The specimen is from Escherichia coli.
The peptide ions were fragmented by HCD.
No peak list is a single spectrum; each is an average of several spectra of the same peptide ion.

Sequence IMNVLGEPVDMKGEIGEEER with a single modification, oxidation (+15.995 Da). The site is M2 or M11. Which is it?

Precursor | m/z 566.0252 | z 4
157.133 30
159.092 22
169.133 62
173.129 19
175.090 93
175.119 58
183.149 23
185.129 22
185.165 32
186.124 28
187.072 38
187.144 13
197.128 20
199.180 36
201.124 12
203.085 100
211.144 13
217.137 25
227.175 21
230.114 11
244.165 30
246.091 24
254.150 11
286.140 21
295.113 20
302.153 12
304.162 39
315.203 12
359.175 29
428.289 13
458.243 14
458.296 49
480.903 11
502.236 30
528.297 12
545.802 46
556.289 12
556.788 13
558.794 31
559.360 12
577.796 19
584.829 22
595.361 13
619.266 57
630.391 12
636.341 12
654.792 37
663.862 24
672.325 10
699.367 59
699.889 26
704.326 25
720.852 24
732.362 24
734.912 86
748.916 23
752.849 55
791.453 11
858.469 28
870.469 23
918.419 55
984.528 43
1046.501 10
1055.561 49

M11 carries the modification: IMNVLGEPVDM[Oxidation]KGEIGEEER. The observation of y13³⁺ at 502.236, y11²⁺ at 654.792 and y13²⁺ at 752.849 is consistent with M11 and inconsistent with M2.

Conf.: secure
Assignments: y1 175.119, y5 619.266, y8 918.419, y13²⁺ 752.849, y2 304.162, y11²⁺ 654.792, y13³⁺ 502.236, b3 359.175, y12²⁺ 704.326, a2 217.137, y6 732.362, y13-CH4SO²⁺ 720.852, b4 458.243, y9 1046.501, y12-CH4SO²⁺ 672.325